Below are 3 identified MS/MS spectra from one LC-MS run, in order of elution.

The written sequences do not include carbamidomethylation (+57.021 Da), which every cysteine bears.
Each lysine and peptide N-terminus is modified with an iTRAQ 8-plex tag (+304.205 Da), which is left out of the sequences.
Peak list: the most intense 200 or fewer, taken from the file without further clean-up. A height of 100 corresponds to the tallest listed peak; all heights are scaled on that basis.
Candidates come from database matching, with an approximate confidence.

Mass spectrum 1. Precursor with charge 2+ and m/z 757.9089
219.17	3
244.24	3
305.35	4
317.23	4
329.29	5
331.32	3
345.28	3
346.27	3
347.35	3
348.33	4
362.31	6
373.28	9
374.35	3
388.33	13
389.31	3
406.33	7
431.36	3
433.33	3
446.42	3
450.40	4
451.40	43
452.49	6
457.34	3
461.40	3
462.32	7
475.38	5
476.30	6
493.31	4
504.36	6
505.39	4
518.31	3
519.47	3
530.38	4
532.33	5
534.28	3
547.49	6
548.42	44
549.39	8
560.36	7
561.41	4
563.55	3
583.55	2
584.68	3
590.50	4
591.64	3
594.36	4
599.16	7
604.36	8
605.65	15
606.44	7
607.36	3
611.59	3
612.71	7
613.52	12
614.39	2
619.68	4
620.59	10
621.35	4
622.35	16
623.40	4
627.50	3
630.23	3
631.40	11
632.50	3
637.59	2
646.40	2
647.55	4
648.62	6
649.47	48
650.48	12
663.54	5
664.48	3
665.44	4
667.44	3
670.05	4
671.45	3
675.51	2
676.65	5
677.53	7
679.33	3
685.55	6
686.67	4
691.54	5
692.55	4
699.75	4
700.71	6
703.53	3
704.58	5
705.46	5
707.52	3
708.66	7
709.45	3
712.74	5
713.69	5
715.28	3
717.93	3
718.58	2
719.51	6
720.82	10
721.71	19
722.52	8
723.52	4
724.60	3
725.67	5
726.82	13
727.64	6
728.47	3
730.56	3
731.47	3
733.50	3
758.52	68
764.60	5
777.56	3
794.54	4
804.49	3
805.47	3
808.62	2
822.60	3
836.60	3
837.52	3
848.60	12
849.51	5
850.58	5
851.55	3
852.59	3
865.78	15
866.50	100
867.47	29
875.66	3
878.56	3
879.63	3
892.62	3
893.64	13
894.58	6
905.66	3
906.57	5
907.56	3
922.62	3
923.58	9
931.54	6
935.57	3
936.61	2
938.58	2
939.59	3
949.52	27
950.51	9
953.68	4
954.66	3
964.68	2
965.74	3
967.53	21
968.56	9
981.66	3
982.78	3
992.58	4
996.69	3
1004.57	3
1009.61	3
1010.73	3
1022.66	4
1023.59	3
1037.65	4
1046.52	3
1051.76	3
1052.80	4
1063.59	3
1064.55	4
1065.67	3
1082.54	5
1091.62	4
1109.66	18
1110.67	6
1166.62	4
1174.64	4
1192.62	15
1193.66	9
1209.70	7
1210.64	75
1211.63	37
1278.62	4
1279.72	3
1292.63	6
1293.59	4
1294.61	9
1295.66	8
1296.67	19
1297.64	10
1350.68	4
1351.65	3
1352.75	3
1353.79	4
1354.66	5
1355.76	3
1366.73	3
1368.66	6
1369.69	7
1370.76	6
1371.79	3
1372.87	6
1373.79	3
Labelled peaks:
451.40 → y1+ +K
548.42 → y2+ +P
649.47 → y3+ +T
893.64 → y5+ +ED
1109.66 → y7+ +SE
406.33 → b1+ +T
493.31 → b2+ +S
622.35 → b3+ +E
866.50 → b5+ +ED
967.53 → b6+ +T
1064.55 → b7+ +P
631.40 → y3-H2O+
1004.57 → y6-H2O+
1091.62 → y7-H2O+
475.38 → b2-H2O+
604.36 → b3-H2O+
949.52 → b6-H2O+
1046.52 → b7-H2O+
452.49 → y1+ isotope
549.39 → y2+ isotope
623.40 → b3+ isotope
650.48 → y3+ isotope
867.47 → b5+ isotope
894.58 → y5+ isotope
950.51 → b6-H2O+ isotope
968.56 → b6+ isotope
1065.67 → b7+ isotope
1110.67 → y7+ isotope
First choice: TSEEDTPK
Confidence: 0.99
Error: -3.5 ppm

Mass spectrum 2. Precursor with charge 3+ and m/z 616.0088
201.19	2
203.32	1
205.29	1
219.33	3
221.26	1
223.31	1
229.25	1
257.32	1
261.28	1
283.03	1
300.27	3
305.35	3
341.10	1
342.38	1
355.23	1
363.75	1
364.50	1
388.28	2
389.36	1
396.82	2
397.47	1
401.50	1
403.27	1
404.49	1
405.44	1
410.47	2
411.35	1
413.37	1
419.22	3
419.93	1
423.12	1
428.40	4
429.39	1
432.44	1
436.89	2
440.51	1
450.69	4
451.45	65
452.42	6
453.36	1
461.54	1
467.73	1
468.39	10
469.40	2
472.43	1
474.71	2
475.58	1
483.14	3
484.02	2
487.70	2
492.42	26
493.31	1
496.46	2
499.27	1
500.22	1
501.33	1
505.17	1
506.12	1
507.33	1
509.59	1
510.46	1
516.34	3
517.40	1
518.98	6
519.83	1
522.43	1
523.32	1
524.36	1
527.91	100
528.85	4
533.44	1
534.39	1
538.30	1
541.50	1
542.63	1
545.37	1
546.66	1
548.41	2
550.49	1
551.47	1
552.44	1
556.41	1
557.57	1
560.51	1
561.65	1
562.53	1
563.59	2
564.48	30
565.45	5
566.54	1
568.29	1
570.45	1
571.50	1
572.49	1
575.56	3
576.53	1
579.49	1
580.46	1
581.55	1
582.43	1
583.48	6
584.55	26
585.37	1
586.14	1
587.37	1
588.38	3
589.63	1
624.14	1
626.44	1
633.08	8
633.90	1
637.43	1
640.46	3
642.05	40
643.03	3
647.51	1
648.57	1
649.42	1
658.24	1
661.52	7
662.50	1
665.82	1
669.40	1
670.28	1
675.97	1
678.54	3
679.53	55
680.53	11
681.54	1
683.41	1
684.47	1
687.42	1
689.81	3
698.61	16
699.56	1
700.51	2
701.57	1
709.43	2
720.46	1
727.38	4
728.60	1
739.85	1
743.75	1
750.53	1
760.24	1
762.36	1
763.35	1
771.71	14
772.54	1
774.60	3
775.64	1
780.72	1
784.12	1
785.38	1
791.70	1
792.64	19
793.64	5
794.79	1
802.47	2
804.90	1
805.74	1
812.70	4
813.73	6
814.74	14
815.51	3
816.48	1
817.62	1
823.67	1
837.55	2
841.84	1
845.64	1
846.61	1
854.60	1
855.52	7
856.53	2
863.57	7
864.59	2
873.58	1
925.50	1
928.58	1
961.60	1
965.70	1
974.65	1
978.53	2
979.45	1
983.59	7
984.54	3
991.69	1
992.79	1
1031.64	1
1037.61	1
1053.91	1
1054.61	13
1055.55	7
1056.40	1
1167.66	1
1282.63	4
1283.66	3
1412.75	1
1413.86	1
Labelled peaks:
451.45 → y1+ +K
564.48 → y2+ +L
679.53 → y3+ +D
792.64 → y4+ +L
396.82 → y4++
863.57 → y5+ +A
468.39 → b1+ +Y
583.48 → b2+ +D
640.46 → b3+ +G
727.38 → b4+ +S
855.52 → b5+ +Q
428.40 → b5++
983.59 → b6+ +Q
492.42 → b6++
1054.61 → b7+ +A
527.91 → b7++
584.55 → b8++ +L
1282.63 → b9+ +D
642.05 → b9++
698.61 → b10++ +L
661.52 → y3-H2O+
774.60 → y4-H2O+
518.98 → b7-H2O++
575.56 → b8-H2O++
452.42 → y1+ isotope
469.40 → b1+ isotope
662.50 → y3-H2O+ isotope
680.53 → y3+ isotope
775.64 → y4-H2O+ isotope
793.64 → y4+ isotope
856.53 → b5+ isotope
864.59 → y5+ isotope
984.54 → b6+ isotope
1055.55 → b7+ isotope
1283.66 → b9+ isotope
First choice: YDGSQQALDLK
Confidence: 0.99
Error: -2.6 ppm

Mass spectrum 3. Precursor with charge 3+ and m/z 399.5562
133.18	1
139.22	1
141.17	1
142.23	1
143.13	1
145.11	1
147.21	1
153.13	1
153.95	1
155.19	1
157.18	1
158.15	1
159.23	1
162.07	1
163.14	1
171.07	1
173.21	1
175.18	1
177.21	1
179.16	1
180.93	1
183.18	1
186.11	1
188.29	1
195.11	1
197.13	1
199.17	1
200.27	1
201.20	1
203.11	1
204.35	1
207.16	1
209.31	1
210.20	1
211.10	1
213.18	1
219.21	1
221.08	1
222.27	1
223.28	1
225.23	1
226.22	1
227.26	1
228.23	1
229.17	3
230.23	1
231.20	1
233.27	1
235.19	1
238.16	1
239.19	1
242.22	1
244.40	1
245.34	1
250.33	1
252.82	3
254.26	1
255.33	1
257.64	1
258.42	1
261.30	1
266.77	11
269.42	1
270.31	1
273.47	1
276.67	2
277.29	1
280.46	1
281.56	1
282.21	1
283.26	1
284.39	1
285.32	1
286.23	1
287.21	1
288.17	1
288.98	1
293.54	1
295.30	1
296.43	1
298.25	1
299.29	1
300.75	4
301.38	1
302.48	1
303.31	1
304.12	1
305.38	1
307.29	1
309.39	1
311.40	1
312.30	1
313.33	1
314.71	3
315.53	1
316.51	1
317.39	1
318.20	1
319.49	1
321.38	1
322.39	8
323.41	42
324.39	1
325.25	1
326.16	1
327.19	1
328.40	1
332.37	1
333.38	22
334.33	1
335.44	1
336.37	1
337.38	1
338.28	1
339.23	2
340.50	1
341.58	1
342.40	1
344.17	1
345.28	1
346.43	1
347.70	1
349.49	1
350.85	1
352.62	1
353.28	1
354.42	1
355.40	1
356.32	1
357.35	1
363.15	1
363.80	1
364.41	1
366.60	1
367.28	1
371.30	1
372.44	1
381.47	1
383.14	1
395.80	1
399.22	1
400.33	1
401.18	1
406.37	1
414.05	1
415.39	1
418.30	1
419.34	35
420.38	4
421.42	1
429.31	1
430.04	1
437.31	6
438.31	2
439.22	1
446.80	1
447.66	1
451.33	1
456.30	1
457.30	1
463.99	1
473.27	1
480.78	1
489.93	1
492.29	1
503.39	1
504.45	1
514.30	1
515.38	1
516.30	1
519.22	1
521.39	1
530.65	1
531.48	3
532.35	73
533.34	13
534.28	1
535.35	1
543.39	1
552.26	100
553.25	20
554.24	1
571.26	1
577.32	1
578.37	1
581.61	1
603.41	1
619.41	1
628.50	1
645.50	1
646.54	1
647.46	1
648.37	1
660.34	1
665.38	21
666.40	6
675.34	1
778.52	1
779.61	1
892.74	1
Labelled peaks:
322.39 → y2+ +FR
437.31 → y3+ +D
552.26 → y4+ +D
665.38 → y5+ +L
333.38 → y5++
419.34 → b1+ +N
532.35 → b2+ +I
266.77 → b2++
323.41 → b3++ +L
420.38 → b1+ isotope
438.31 → y3+ isotope
533.34 → b2+ isotope
553.25 → y4+ isotope
666.40 → y5+ isotope
First choice: NILDDFR
Confidence: 0.99
Error: -3.0 ppm

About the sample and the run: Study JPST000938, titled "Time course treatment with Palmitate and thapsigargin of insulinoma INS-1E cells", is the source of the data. The biological material was derived from Rattus rattus. Sample details: material: INS-1E insulinoma cells; strain: INS-1E. Digest: trypsin. MS/MS on LTQ Orbitrap Velos, fragmentation by CID. Fragment m/z values are accurate only to about 0.5.